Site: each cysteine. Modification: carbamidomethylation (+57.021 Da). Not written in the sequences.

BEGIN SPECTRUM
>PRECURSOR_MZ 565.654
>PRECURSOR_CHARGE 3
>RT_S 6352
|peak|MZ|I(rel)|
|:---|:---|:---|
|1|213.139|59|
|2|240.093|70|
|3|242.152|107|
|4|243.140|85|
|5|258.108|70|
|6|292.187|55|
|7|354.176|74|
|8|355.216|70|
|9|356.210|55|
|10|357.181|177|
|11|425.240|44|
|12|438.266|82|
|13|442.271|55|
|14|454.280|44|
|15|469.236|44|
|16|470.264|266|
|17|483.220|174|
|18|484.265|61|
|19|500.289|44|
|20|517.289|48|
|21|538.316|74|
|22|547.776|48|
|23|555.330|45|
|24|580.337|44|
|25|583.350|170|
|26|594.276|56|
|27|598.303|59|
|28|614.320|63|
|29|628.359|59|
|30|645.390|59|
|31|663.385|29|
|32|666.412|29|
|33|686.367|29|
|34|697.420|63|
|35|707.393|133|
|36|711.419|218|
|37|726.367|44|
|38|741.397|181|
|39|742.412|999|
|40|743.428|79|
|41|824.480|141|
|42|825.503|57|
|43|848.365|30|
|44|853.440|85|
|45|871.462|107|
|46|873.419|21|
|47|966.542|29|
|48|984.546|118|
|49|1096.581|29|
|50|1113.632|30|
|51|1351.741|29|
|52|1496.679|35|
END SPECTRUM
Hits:
- VEQILQLEPQQELK - secure, 99%
Monoisotopic mass: 1693.9251 Da
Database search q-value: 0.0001
Precursor neutral mass: 1693.940 Da
Stretches of unproven order: V1-Q3, P9-Q10, Q11-K14
Fragment assignments:
517.29  y(4)
742.41  y(6)
871.46  y(7)
984.55  y(8)
357.18  b(3)
470.26  b(4)
583.35  b(5)
711.42  b(6)
824.48  b(7)
853.44  y(7)-H2O
966.54  y(8)-H2O
484.27  y(8)-NH3++
442.27  a(4)
242.15  int(QI)
258.11  int(EQ)
483.22  int(EPQQ)

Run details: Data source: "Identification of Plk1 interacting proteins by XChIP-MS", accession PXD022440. The biological source of the sample is Xenopus laevis. Experimental condition: material: chromatin immunoprecipitate from sperm nuclei replicated in egg extract; extract: formaldehyde cross-linked chromatin immunoprecipitation, in-gel tryptic digest. Proteins were proteolysed with trypsin. Which instrument? TripleTOF 4600.